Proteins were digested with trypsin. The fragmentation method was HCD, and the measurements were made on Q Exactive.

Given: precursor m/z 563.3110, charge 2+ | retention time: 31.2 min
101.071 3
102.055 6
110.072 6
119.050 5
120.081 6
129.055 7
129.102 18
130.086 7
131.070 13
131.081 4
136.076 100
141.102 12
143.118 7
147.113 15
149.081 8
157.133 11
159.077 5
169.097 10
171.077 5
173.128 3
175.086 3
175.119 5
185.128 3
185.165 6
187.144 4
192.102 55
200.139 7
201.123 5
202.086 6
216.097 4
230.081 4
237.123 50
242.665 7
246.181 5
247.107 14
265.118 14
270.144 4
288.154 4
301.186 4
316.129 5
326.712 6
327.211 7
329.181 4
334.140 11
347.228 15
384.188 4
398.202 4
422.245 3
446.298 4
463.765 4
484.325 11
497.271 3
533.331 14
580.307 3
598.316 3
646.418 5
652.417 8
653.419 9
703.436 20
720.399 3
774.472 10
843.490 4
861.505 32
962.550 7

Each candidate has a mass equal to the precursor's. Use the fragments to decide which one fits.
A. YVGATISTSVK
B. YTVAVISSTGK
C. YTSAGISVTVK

YTSAGISVTVK, labeled C.

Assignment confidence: almost certain
Fragment assignments: 147.113 y1, 246.181 y2, 347.228 y3, 446.298 y4, 533.331 y5, 646.418 y6, 703.436 y7, 774.472 y8, 861.505 y9, 962.550 y10, 265.118 b2, 129.102 y1-H2O, 130.086 y1-NH3, 843.490 y9-H2O, 247.107 b2-H2O, 334.140 b3-H2O, 237.123 a2, 131.081 internal SA-CO, 159.077 internal SA, 173.128 internal IS-CO, 201.123 internal IS, 216.097 internal SAG, 270.144 internal SVT-H2O, 288.154 internal SVT, 329.181 internal SAGI, 136.076 immonium Y